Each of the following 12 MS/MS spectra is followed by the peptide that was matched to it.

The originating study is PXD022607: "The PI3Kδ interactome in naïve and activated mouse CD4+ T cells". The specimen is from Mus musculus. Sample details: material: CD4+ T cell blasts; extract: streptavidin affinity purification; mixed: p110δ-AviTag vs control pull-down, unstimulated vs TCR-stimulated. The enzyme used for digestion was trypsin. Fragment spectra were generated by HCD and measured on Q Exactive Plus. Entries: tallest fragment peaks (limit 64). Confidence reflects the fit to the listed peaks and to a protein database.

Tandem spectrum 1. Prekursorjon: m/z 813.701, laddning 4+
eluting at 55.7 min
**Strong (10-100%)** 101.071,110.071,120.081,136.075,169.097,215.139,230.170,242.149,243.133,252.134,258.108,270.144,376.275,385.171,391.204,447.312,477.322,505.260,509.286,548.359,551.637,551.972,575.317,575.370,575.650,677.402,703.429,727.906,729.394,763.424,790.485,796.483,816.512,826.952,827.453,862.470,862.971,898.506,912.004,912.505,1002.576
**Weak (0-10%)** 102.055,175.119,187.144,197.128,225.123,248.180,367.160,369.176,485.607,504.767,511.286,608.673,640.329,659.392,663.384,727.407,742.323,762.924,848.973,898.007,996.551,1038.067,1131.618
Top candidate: [+229.1629]-THEEQLK[+229.1629]EAQAVPATLQELEATK[+229.1629] (90%)
PTMs: a TMT 6/10/11-plex tag on the N-terminus, a TMT 6/10/11-plex tag on K7 and a TMT 6/10/11-plex tag on K23 | Theoretical neutral mass: 3250.8018 Da | Backbone bonds with an ion: 10 of 22 | Residues whose order the peaks leave open: T1-E8, P13-E18
Matched peaks:
y1 376.275
y2 477.322
y3 548.359
y4 677.402
y5 790.485
b8++ 727.407
b9++ 762.924
b10++ 826.952
b10+++ 551.637
b11++ 862.470
b11+++ 575.317
b12++ 912.004
y4-H2O 659.392
b15-NH3++ 1038.067
int. PAT-H2O 252.134
int. PAT 270.144
int. PATLQ 511.286
int. PATLQE 640.329
imm(Q) 101.071
imm(E) 102.055
imm(H) 110.071
whole tag 230.170
b10+++ M+1 551.972
b11+++ M+1 575.650
b8++ M+1 727.906
b9++ M+1 763.424
b10++ M+1 827.453
b11++ M+1 862.971
b12++ M+1 912.505

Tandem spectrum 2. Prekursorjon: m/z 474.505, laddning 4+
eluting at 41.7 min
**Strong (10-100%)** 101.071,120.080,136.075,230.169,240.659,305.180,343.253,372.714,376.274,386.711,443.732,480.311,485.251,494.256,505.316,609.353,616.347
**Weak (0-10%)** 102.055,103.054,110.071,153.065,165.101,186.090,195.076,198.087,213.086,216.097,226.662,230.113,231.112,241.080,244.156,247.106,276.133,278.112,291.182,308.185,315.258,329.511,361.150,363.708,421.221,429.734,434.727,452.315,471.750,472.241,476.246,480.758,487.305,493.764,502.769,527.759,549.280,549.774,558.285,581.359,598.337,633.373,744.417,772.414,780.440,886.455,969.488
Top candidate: [+229.1629]-LHEYNTQFQEK[+229.1629] (99%)
PTMs: a TMT 6/10/11-plex tag on the N-terminus and a TMT 6/10/11-plex tag on K11 | Theoretical neutral mass: 1893.9991 Da | Backbone bonds with an ion: 10 of 10 | Residues whose order the peaks leave open: none
Matched peaks:
y1 376.274
y2 505.316
y3 633.373
y4 780.440
b1 343.253
b2 480.311
b2++ 240.659
b3 609.353
b3++ 305.180
b4 772.414
b4++ 386.711
b5 886.455
b5++ 443.732
b6++ 494.256
b7++ 558.285
y2-H2O 487.305
y2-H2O++ 244.156
y3-NH3 616.347
y3-H2O++ 308.185
b5-H2O++ 434.727
b6-H2O 969.488
b6-H2O++ 485.251
b7-H2O++ 549.280
b7-NH3++ 549.774
a1 315.258
a2 452.315
a3 581.359
a4 744.417
int. NT-H2O 198.087
int. NT 216.097
int. TQ 230.113
int. QF 276.133
int. YN 278.112
imm(Q) 101.071
imm(E) 102.055
imm(H) 110.071
imm(F) 120.080
imm(Y) 136.075
whole tag 230.169

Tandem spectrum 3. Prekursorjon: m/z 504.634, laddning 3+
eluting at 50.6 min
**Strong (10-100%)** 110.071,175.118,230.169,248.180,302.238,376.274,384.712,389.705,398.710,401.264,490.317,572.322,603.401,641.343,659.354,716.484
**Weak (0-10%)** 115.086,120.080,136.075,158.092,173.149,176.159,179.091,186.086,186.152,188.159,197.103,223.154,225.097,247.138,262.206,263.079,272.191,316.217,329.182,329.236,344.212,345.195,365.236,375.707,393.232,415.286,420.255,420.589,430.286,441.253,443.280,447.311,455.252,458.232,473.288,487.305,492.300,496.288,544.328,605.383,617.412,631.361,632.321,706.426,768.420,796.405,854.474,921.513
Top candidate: [+229.1629]-NVESHLLNK[+229.1629] (99%)
PTMs: a TMT 6/10/11-plex tag on the N-terminus and a TMT 6/10/11-plex tag on K9 | Theoretical neutral mass: 1510.8873 Da | Backbone bonds with an ion: 8 of 8 | Residues whose order the peaks leave open: none
Matched peaks:
y1 376.274
y2 490.317
y3 603.401
y4 716.484
b1 344.212
b2 443.280
b3 572.322
b4 659.354
b5 796.405
b5++ 398.710
b6++ 455.252
y2-NH3 473.288
b4-H2O 641.343
b5-H2O++ 389.705
a1 316.217
a2 415.286
a3 544.328
a4 631.361
a5 768.420
int. SH-CO 197.103
int. SH 225.097
imm(H) 110.071
whole tag 230.169

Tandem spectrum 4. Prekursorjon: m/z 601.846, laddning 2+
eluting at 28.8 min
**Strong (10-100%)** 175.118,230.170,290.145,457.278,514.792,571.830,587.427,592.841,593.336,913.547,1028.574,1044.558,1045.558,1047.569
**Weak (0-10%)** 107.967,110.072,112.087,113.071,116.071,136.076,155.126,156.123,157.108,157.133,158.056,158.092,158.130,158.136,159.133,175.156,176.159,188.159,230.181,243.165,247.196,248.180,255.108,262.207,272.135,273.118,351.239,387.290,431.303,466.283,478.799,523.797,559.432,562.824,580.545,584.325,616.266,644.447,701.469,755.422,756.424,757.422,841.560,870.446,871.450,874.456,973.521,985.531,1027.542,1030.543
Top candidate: [+229.1629]-K[+229.1629]GGPDDR (95%)
PTMs: a TMT 6/10/11-plex tag on the N-terminus and a TMT 6/10/11-plex tag on K1 | Theoretical neutral mass: 1201.6821 Da | Backbone bonds with an ion: 5 of 6 | Residues whose order the peaks leave open: P4-D5
Matched peaks:
y1 175.118
y2 290.145
y6 616.266
b1 587.427
b2 644.447
b3 701.469
b5 913.547
b5++ 457.278
b6 1028.574
b6++ 514.792
y1-H2O 157.108
y1-NH3 158.092
y2-H2O 272.135
y2-NH3 273.118
a1 559.432
precursor-H2O++ 592.841
precursor-NH3++ 593.336
imm(R-NH3) 112.087
whole tag 230.170

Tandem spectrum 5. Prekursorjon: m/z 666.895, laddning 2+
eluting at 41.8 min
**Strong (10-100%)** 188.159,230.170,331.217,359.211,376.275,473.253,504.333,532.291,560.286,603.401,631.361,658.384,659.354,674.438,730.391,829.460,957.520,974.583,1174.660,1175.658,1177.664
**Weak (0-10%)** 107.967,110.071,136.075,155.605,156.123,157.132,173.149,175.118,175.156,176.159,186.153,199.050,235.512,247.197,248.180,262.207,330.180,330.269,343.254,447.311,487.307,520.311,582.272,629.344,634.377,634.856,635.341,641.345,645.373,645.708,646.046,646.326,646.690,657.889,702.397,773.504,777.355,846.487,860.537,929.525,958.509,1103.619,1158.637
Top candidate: [+229.1629]-ENSVAVQK[+229.1629] (99%)
PTMs: a TMT 6/10/11-plex tag on the N-terminus and a TMT 6/10/11-plex tag on K8 | Theoretical neutral mass: 1331.7815 Da | Backbone bonds with an ion: 7 of 7 | Residues whose order the peaks leave open: none
Matched peaks:
y1 376.275
y2 504.333
y3 603.401
y4 674.438
y5 773.504
y6 860.537
y7 974.583
b1 359.211
b2 473.253
b3 560.286
b4 659.354
b5 730.391
b6 829.460
b7 957.520
y2-NH3 487.307
b4-H2O 641.345
a1 331.217
a3 532.291
a4 631.361
a5 702.397
a7 929.525
precursor-H2O++ 657.889
precursor-NH3++ 658.384
whole tag 230.170

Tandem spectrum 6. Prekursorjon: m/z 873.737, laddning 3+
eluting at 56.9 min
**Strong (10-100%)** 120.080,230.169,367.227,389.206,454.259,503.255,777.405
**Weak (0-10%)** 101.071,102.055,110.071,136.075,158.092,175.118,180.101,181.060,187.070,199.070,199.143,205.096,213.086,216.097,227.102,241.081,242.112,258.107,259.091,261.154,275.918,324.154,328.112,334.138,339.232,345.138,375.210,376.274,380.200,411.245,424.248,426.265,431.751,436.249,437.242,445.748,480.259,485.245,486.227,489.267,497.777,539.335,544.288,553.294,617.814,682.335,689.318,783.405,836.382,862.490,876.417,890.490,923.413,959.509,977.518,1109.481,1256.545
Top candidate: [+229.1629]-HSPPELSQEEFGESFADPGSSR (99%)
PTMs: a TMT 6/10/11-plex tag on the N-terminus | Theoretical neutral mass: 2618.2088 Da | Backbone bonds with an ion: 14 of 21 | Residues whose order the peaks leave open: P3-E5, G12-E13, A16-D17, P18-S21
Matched peaks:
y1 175.118
y5 503.255
y7 689.318
y8 836.382
y9 923.413
y11 1109.481
y12 1256.545
b1 367.227
b2 454.259
b5 777.405
b5++ 389.206
b6 890.490
b6++ 445.748
b7 977.518
b7++ 489.267
b8++ 553.294
b9++ 617.814
b10++ 682.335
y1-NH3 158.092
y5-H2O 485.245
y5-NH3 486.227
b2-H2O 436.249
b5-H2O++ 380.200
b7-H2O 959.509
b7-H2O++ 480.259
b8-H2O++ 544.288
a1 339.232
a2 426.265
a6 862.490
int. GE 187.070
int. FG 205.096
int. DP 213.086
int. SQ 216.097
int. PE 227.102
int. EE-H2O 241.081
int. PGS 242.112
int. QE 258.107
int. EE 259.091
int. PPE 324.154
int. EFG 334.138
int. SQE 345.138
imm(Q) 101.071
imm(E) 102.055
imm(H) 110.071
imm(F) 120.080
whole tag 230.169

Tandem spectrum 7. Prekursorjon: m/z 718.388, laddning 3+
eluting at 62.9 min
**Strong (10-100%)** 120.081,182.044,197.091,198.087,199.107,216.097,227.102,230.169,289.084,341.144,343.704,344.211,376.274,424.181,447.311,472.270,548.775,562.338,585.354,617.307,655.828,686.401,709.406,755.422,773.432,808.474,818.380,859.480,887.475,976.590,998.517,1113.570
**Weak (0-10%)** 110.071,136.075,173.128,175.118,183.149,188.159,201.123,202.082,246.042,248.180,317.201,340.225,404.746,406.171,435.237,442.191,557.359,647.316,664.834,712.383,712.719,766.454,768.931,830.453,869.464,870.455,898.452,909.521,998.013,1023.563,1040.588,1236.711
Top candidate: [+229.1629]-SQGDSNVSLVEEFRK[+229.1629] (90%)
PTMs: a TMT 6/10/11-plex tag on the N-terminus and a TMT 6/10/11-plex tag on K15 | Theoretical neutral mass: 2152.1530 Da | Backbone bonds with an ion: 7 of 14 | Residues whose order the peaks leave open: Q2-D4, S5-N6, S8-E11, F13-R14
Matched peaks:
y1 376.274
y3++ 340.225
y4++ 404.746
y8 1236.711
y11++ 768.931
b1 317.201
b4 617.307
b6 818.380
precursor-H2O+++ 712.383
precursor-NH3+++ 712.719
imm(F) 120.081
whole tag 230.169

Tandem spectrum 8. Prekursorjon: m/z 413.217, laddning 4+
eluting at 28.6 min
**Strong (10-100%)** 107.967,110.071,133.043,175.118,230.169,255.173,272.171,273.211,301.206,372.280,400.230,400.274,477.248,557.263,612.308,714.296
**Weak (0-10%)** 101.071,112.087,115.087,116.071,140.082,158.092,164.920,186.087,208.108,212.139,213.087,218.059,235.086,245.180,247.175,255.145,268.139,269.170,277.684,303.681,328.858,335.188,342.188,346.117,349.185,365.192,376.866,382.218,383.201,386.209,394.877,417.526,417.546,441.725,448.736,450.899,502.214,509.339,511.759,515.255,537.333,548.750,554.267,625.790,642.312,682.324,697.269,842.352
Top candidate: [+229.1629]-AVHC[+57.0215]GQRPDQPR (99%)
PTMs: a TMT 6/10/11-plex tag on the N-terminus and carbamidomethylation on C4 | Theoretical neutral mass: 1648.8419 Da | Backbone bonds with an ion: 11 of 11 | Residues whose order the peaks leave open: none
Matched peaks:
y1 175.118
y2 272.171
y3 400.230
y4 515.255
y5 612.308
y7++ 448.736
y8++ 477.248
y9++ 557.263
y10++ 625.790
y10+++ 417.526
b1 301.206
b2 400.274
b3 537.333
b3++ 269.170
b4++ 349.185
b6++ 441.725
b9+++ 417.546
y1-NH3 158.092
y2-NH3 255.145
y3-H2O 382.218
y3-NH3 383.201
y9-NH3++ 548.750
a1 273.211
a2 372.280
a3 509.339
int. GQ 186.087
int. PD 213.087
int. C[+57.0215]G 218.059
int. GQR 342.188
int. C[+57.0215]GQ 346.117
int. C[+57.0215]GQR 502.214
imm(Q) 101.071
imm(H) 110.071
imm(R-NH3) 112.087
imm(C(cam)) 133.043
whole tag 230.169

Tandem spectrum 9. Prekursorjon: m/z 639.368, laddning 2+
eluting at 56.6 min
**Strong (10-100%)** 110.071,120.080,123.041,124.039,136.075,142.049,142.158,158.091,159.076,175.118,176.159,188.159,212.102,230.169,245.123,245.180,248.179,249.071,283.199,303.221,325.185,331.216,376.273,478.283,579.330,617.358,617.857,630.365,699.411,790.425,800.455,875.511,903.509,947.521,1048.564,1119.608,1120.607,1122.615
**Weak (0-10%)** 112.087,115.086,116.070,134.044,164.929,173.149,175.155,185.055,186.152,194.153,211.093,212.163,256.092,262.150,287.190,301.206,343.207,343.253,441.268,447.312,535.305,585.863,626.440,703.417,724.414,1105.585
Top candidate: [+229.1629]-TFTPNIISR (90%)
PTMs: a TMT 6/10/11-plex tag on the N-terminus | Theoretical neutral mass: 1276.7342 Da | Backbone bonds with an ion: 7 of 8 | Residues whose order the peaks leave open: P4-N5
Matched peaks:
y1 175.118
y2 262.150
y6 699.411
y7 800.455
y8 947.521
b1 331.216
b2 478.283
b3 579.330
b5 790.425
b6 903.509
y1-NH3 158.091
y2-NH3 245.123
a1 303.221
a6 875.511
precursor-H2O++ 630.365
int. PNI 325.185
imm(R-NH3) 112.087
imm(F) 120.080
whole tag 230.169

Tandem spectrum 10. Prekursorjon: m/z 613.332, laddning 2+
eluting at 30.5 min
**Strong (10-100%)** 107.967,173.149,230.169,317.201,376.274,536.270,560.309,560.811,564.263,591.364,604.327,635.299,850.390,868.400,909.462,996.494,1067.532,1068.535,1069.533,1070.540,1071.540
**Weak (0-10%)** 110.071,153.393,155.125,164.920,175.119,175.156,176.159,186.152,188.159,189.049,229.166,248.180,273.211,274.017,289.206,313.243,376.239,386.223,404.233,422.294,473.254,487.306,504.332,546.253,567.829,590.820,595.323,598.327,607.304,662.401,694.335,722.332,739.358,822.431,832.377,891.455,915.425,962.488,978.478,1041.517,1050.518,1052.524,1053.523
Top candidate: [+229.1629]-SSC[+57.0215]ASQK[+229.1629] (99%)
PTMs: a TMT 6/10/11-plex tag on the N-terminus, carbamidomethylation on C3 and a TMT 6/10/11-plex tag on K7 | Theoretical neutral mass: 1224.6538 Da | Backbone bonds with an ion: 6 of 6 | Residues whose order the peaks leave open: none
Matched peaks:
y1 376.274
y2 504.332
y3 591.364
y4 662.401
y5 822.431
y6 909.462
b1 317.201
b2 404.233
b3 564.263
b4 635.299
b5 722.332
b6 850.390
y2-NH3 487.306
y6-H2O 891.455
b2-H2O 386.223
b3-H2O 546.253
b6-H2O 832.377
a1 289.206
a2 376.239
a3 536.270
a4 607.304
a5 694.335
precursor-H2O++ 604.327
whole tag 230.169

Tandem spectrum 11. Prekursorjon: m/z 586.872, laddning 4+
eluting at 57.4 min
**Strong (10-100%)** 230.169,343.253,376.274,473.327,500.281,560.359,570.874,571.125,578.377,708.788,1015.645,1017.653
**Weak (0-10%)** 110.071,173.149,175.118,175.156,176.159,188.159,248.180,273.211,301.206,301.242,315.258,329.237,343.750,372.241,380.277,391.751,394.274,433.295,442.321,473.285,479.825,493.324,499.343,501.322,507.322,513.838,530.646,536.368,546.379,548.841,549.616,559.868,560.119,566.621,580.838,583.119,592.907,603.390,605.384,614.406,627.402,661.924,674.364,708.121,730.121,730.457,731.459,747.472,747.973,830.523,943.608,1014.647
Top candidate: [+229.1629]-VK[+229.1629]TPEM[+15.9949]IIQK[+229.1629]PK[+229.1629] (90%)
PTMs: a TMT 6/10/11-plex tag on the N-terminus, a TMT 6/10/11-plex tag on K2, oxidation on M6, a TMT 6/10/11-plex tag on K10 and a TMT 6/10/11-plex tag on K12 | Theoretical neutral mass: 2343.4735 Da | Backbone bonds with an ion: 9 of 11 | Residues whose order the peaks leave open: P4-E5, Q9-K10
Matched peaks:
y1 376.274
y2 473.327
y4++ 479.825
y5++ 536.368
y6++ 592.907
b1 329.237
b2++ 343.750
b3++ 394.274
b5++ 507.322
b6++ 580.838
a1 301.242
precursor-CH4SO++++ 570.874
whole tag 230.169
precursor-CH4SO++++ M+1 571.125

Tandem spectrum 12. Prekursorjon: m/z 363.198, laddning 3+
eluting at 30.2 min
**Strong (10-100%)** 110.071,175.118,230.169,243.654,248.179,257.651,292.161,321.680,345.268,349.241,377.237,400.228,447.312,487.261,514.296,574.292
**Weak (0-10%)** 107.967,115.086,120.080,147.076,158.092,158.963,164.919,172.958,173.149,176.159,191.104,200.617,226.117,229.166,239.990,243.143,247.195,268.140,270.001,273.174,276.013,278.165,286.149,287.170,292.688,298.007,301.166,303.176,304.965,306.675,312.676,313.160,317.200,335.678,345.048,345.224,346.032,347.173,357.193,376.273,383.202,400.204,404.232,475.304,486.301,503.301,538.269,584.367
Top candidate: [+229.1629]-FHSSPQR (99%)
PTMs: a TMT 6/10/11-plex tag on the N-terminus | Theoretical neutral mass: 1086.5773 Da | Backbone bonds with an ion: 6 of 6 | Residues whose order the peaks leave open: none
Matched peaks:
y1 175.118
y2 303.176
y3 400.228
y3++ 200.617
y4 487.261
y5 574.292
b1 377.237
b2 514.296
b2++ 257.651
b3++ 301.166
y1-NH3 158.092
y2-NH3 286.149
y3-NH3 383.202
y6-H2O++ 347.173
b3-H2O++ 292.161
b4-H2O++ 335.678
a1 349.241
a2 486.301
precursor-H2O+++ 357.193
int. PQ 226.117
imm(H) 110.071
imm(F) 120.080
whole tag 230.169